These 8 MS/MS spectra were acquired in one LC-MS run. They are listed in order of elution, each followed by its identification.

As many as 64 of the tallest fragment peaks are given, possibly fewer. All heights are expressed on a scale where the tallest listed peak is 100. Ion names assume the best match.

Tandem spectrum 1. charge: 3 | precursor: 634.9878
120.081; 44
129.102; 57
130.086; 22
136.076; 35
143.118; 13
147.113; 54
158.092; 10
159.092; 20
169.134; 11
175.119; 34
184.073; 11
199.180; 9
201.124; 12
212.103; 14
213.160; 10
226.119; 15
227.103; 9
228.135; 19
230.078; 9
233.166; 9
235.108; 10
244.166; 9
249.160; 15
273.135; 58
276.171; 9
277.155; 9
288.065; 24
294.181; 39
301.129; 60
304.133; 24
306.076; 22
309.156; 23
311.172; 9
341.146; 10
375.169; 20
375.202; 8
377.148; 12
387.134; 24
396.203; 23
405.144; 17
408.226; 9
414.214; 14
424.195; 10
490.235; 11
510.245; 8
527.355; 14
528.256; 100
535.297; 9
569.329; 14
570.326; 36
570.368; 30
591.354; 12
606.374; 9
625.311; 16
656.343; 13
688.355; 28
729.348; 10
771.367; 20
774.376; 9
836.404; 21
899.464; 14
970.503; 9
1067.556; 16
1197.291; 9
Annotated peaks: y1+ +K (147.113); y2+ +F (294.181); y5+ +NFT (656.343); y6+ +D (771.367); y7+ +K (899.464); y8+ +A (970.503); y9+ +P (1067.556); y12++ +PPN (688.355); b2+ +HY (301.129); b3+ +I (414.214); b4+ +N (528.256); b5+ +P (625.311); b7+ +PN (836.404); y1-H2O+ (129.102); y1-NH3+ (130.086); y2-H2O+ (276.171); y2-NH3+ (277.155); b3-H2O+ (396.203); b4-H2O+ (510.245); a2+ (273.135); int(NP) (212.103); int(IN) (228.135); int(DN) (230.078); int(NPP) (309.156); int(DNF) (377.148); Imm-F (120.081); Imm-Y (136.076)
Matches:
1. HYINPPNPAKDNFTFK | very strong
Precursor mass error: -0.5 ppm; Precursor neutral mass: 1901.942 Da

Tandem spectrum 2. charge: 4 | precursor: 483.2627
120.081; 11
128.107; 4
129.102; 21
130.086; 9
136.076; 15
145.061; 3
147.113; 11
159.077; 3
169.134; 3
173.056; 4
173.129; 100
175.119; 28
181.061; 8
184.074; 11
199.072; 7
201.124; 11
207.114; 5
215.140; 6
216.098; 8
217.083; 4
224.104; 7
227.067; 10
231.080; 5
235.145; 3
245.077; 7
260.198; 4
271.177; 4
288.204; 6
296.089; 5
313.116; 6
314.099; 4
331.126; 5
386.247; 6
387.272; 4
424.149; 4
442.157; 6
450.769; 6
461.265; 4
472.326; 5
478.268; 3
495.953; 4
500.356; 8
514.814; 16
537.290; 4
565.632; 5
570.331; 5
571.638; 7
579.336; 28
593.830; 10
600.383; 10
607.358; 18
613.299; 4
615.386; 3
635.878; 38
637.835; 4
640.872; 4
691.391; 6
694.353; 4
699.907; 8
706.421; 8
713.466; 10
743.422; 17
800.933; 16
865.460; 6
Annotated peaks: y1+ +R (175.119); y2+ +L (288.204); y4+ +VI (500.356); y5+ +D (615.386); y6++ +R (386.247); y7++ +E (450.769); y8++ +K (514.814); y9++ +E (579.336); y10++ +I (635.878); y11++ +Q (699.907); y12++ +S (743.422); y12+++ (495.953); y13++ +D (800.933); y14++ +E (865.460); b2+ +SL (201.124); y2-NH3+ (271.177); y9-H2O++ (570.331); y11-NH3++ (691.391); a2+ (173.129); int(SQ) (216.098); int(ED-CO) (217.083); int(ED-H2O) (227.067); int(ED) (245.077); int(DSQ-H2O) (313.116); int(DSQ) (331.126)
Matches:
1. SLEDSQIEKERDVILR | very strong
Precursor mass error: +2.6 ppm; Precursor neutral mass: 1929.022 Da

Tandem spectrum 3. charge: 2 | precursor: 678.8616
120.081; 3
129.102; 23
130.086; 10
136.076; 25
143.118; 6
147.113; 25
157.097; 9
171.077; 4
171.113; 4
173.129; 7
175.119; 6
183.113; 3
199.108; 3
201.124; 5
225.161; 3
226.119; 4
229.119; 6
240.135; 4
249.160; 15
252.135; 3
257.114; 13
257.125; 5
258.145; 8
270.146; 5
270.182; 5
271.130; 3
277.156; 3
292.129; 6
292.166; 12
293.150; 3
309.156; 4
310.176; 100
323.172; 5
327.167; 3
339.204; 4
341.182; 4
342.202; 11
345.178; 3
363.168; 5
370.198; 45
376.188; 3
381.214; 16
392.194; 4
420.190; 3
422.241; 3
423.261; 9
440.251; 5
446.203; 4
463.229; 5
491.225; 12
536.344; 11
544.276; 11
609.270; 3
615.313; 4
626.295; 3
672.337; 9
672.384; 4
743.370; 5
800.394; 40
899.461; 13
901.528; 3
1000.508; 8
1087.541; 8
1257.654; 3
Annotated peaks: y1+ +K (147.113); y2+ +Y (310.176); y3+ +A (381.214); y4+ +Y (544.276); y5+ +A (615.313); y6+ +G (672.337); y7+ +A (743.370); y8+ +G (800.394); y9+ +V (899.461); y10+ +T (1000.508); y11+ +S (1087.541); y13+ +GL (1257.654); b2+ +VG (157.097); b3+ +L (270.182); y1-NH3+ (130.086); y2-H2O+ (292.166); y2-NH3+ (293.150); b4-H2O+ (339.204); b5-H2O+ (440.251); a2+ (129.102); int(GL-CO) (143.118); int(GL) (171.113); int(LS-CO) (173.129); int(LS-H2O) (183.113); int(LS) (201.124); int(GLS-H2O) (240.135); int(GAGA) (257.125); int(GLS) (258.145); int(GAY) (292.129); int(STVG) (345.178); int(AGAY) (363.168); Imm-Y (136.076)
Matches:
1. VGLSTVGAGAYAYK | very strong
Precursor mass error: +0.1 ppm; Precursor neutral mass: 1355.709 Da

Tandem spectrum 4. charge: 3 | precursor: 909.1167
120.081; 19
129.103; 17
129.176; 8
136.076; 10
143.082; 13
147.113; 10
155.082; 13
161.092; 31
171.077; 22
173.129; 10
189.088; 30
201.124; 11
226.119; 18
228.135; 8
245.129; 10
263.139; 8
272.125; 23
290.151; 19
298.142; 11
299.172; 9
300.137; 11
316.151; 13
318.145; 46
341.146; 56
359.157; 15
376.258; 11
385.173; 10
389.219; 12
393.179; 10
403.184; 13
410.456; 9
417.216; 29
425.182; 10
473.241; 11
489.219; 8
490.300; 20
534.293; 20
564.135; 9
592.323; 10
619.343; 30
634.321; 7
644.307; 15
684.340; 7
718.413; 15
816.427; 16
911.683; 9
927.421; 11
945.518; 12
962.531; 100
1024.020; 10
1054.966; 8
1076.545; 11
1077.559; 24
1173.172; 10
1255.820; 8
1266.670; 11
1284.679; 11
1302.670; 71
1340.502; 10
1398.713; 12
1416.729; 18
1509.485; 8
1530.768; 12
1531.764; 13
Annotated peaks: y1+ +K (147.113); y3+ +TK (376.258); y4+ +N (490.300); y5+ +E (619.343); y6+ +V (718.413); y8+ +PF (962.531); y9+ +D (1077.559); y11+ +PQ (1302.670); y12+ +N (1416.729); y13+ +N (1530.768); b2+ +TS (189.088); y1-H2O+ (129.103); y8-NH3+ (945.518); y11-H2O+ (1284.679); y12-H2O+ (1398.713); b2-H2O+ (171.077); b3-H2O+ (272.125); b4-H2O+ (359.157); a2+ (161.092); int(SI-CO) (173.129); int(SI) (201.124); int(PQ) (226.119); int(LN) (228.135); int(PF) (245.129); int(SID-H2O) (298.142); int(SID) (316.151); int(PQD) (341.146); int(TSFG) (393.179); int(SIDS) (403.184); int(PFVE) (473.241); int(PQDPFV) (684.340); Imm-F (120.081); y13+ iso1 (1531.764)
Matches:
1. TSTSFGVSIDSLNNPQDPFVENTKK | strong
Precursor mass error: +1.5 ppm; Precursor neutral mass: 2724.328 Da

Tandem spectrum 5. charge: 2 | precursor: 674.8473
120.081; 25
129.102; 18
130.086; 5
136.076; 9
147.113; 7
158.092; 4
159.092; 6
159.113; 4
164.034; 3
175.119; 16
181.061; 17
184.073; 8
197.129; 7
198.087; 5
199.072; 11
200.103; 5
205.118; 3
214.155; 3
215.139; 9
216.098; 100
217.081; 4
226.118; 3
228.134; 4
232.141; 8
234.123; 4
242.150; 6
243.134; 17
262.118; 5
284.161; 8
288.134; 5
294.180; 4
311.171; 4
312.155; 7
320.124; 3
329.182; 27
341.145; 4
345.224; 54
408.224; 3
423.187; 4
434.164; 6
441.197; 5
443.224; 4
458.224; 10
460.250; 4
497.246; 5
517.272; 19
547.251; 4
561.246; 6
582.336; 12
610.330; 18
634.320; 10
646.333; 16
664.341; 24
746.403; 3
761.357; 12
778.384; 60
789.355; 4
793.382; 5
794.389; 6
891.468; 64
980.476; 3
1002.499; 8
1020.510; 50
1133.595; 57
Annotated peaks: y1+ +R (175.119); y2+ +G (232.141); y3+ +L (345.224); y4+ +D (460.250); y5+ +G (517.272); y6+ +F (664.341); y7+ +N (778.384); y8+ +I (891.468); y9+ +E (1020.510); y10+ +L (1133.595); b2+ +SQ (216.098); b3+ +L (329.182); b4+ +E (458.224); y1-NH3+ (158.092); y4-NH3+ (443.224); y6-H2O+ (646.333); y7-NH3+ (761.357); y9-H2O+ (1002.499); b2-H2O+ (198.087); b2-NH3+ (199.072); b3-H2O+ (311.171); b3-NH3+ (312.155); b4-NH3+ (441.197); int(QL-CO) (214.155); int(LE-CO) (215.139); int(IN) (228.134); int(NF-CO) (234.123); int(QL) (242.150); int(LE) (243.134); int(NF) (262.118); int(FGD) (320.124); int(NFGD) (434.164); Imm-F (120.081)
Matches:
1. SQLEINFGDLGR | very strong
Precursor mass error: +1.3 ppm; Precursor neutral mass: 1347.680 Da

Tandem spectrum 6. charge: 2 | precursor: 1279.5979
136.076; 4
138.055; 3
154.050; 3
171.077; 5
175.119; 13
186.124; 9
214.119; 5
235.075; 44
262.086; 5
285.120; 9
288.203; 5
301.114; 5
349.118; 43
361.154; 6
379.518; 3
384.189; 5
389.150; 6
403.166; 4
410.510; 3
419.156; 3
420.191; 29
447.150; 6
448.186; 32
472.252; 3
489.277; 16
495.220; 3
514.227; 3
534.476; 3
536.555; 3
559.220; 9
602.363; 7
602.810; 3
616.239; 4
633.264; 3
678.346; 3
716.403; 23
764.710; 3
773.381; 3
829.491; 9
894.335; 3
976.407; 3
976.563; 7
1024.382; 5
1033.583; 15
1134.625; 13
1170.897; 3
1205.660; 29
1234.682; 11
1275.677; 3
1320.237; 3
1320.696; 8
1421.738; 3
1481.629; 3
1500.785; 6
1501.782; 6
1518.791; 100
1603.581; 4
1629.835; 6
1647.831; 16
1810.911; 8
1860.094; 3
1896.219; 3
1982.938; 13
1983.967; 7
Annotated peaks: y1+ +R (175.119); y2+ +L (288.203); y4+ +NS (489.277); y5+ +I (602.363); y6+ +N (716.403); y7+ +I (829.491); y8+ +F (976.563); y9+ +G (1033.583); y10+ +T (1134.625); y11+ +A (1205.660); y12+ +D (1320.696); y13+ +T (1421.738); y14+ +P (1518.791); y15+ +E (1647.831); y16+ +Y (1810.911); y18+ +GD (1982.938); b2+ +SM(ox) (235.075); b3+ +N (349.118); b4+ +V (448.186); b6+ +QG (633.264); y4-NH3+ (472.252); y14-H2O+ (1500.785); y15-H2O+ (1629.835); b2-CH4SO+ (171.077); b3-CH4SO+ (285.120); b4-CH4SO+ (384.189); b5-NH3+ (559.220); b6-NH3+ (616.239); b8-NH3+ (894.335); b9-CH4SO+ (976.407); a4+ (420.191); int(NV-CO) (186.124); int(NV) (214.119); int(M(ox)N) (262.086); int(QGD) (301.114); int(M(ox)NV) (361.154); Imm-Y (136.076); y14-H2O+ iso1 (1501.782)
Matches:
1. SM(ox)NVQGDYEPTDATGFININSLR | very strong
Precursor mass error: +2.3 ppm; Precursor neutral mass: 2557.181 Da

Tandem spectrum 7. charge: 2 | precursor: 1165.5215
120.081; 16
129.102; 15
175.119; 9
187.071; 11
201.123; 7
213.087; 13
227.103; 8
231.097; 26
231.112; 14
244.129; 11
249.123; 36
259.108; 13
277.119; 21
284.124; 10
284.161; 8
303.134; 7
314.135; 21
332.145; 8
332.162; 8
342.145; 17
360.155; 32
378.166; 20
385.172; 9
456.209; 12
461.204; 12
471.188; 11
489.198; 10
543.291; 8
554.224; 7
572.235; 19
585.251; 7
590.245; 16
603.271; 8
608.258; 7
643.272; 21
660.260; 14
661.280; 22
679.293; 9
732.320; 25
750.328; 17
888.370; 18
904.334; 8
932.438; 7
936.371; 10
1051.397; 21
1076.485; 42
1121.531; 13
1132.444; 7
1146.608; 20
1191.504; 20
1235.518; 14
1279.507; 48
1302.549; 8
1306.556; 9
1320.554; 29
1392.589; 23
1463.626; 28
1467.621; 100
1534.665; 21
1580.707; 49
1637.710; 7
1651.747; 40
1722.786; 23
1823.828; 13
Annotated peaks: y8+ (932.438); y10+ +GS (1076.485); y11+ +D (1191.504); y12+ +E (1320.554); y13+ +F (1467.621); y14+ +I (1580.707); y15+ +A (1651.747); y16+ +A (1722.786); y17+ +T (1823.828); b2+ +EF (277.119); b3+ +T (378.166); b5+ +ET (608.258); b6+ +A (679.293); b7+ +A (750.328); y12-H2O+ (1302.549); b2-H2O+ (259.108); b3-H2O+ (360.155); b4-H2O+ (489.198); b5-H2O+ (590.245); b6-H2O+ (661.280); b7-H2O+ (732.320); a2+ (249.123); int(DA) (187.071); int(TE-H2O) (213.087); int(TE) (231.097); int(TAA) (244.129); int(TET-H2O) (314.135); int(TET) (332.145); Imm-F (120.081)
Matches:
1. EFTETAAIFEDGSREDDIDAV | very strong
Precursor mass error: +2.2 ppm; Precursor neutral mass: 2329.028 Da

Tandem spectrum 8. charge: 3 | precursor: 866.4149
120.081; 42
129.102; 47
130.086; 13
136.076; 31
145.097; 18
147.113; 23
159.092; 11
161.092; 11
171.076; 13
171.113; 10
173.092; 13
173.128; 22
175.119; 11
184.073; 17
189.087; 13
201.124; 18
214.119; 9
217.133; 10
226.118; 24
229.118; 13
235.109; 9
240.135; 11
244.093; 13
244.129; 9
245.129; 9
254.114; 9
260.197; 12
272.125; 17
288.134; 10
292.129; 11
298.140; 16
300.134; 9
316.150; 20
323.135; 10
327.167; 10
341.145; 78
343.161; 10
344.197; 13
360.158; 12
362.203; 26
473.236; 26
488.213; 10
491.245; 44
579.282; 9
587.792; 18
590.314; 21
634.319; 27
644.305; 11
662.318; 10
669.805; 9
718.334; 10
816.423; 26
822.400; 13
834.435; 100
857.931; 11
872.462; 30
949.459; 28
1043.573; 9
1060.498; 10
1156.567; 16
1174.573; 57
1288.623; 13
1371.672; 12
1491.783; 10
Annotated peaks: y1+ +K (147.113); y3+ +NT (362.203); y4+ +E (491.245); y5+ +V (590.314); y7+ +PF (834.435); y8+ +D (949.459); y10+ +PQ (1174.573); y10++ (587.792); y11+ +N (1288.623); b2+ +TS (189.087); y1-H2O+ (129.102); y1-NH3+ (130.086); y3-NH3++ (173.092); y4-H2O+ (473.236); y7-H2O+ (816.423); y9-NH3+ (1060.498); y10-H2O+ (1156.567); y10-NH3++ (579.282); b2-H2O+ (171.076); b3-H2O+ (272.125); b7-H2O+ (662.318); a2+ (161.092); int(SI-CO) (173.128); int(SI) (201.124); int(PF-CO) (217.133); int(PQ) (226.118); int(ID) (229.118); int(SF) (235.109); int(QD) (244.093); int(GVS) (244.129); int(PF) (245.129); int(SFG) (292.129); int(SID-H2O) (298.140); int(SID) (316.150); int(PQD) (341.145); int(VEN) (343.161); int(PFV) (344.197); int(DPF) (360.158); int(QDPF) (488.213); Imm-F (120.081)
Matches:
1. TSTSFGVSIDSLNNPQDPFVENTK | strong
Precursor mass error: -2.5 ppm; Precursor neutral mass: 2596.223 Da

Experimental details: Derived from Homo sapiens. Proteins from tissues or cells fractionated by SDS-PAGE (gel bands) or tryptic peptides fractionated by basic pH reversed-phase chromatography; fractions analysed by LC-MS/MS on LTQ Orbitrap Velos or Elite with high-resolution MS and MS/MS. MS2 fragmentation method: HCD.